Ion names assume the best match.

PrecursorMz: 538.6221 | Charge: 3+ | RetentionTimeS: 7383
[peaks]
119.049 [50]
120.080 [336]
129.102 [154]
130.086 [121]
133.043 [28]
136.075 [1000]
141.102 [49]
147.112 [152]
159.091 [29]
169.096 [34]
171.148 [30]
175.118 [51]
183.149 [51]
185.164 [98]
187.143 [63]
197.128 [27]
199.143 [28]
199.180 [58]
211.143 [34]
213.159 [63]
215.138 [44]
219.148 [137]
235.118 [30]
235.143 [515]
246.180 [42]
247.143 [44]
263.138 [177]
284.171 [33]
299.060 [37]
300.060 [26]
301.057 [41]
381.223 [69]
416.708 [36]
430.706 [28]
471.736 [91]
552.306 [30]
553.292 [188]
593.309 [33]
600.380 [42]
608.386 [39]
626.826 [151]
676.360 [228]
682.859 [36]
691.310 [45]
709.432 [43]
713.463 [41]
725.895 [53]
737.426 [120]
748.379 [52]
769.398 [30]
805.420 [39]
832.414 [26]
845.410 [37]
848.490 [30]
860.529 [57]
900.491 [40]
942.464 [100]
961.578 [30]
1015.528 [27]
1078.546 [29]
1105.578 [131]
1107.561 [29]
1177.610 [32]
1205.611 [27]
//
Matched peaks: 120.08 is immonium F; 129.10 is y1-H2O; 130.09 is y1-NH3; 133.04 is immonium C(cam); 136.08 is immonium Y; 147.11 is y1; 171.15 is internal-VV-CO; 183.15 is internal-PL-CO; 199.14 is internal-VV; 211.14 is internal-PL; 219.15 is internal-VF-CO; 235.14 is a2; 246.18 is y2; 247.14 is internal-VF; 263.14 is b2; 553.29 is y9++; 626.83 is y10++; 676.36 is y11++; 725.90 is y12++; 1105.58 is y9
Shortlist: {"YVVFPLRGEFC(+57.02)VK": 0.99}
Formula: C77H116N18O18S
Monoisotopic mass: 1612.8436 Da
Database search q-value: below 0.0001
Protein match: Tyrosine--tRNA ligase (YARS1, A0A671U9R7)
Position in protein: 298-310
Neutral mass: 1612.844 Da

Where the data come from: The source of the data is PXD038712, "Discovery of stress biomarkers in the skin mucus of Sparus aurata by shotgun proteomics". The sample was prepared from Sparus aurata. Sample conditions: material: skin mucus; treatment: hypoxia. The digest was prepared with trypsin. Acquisition was done on Q Exactive.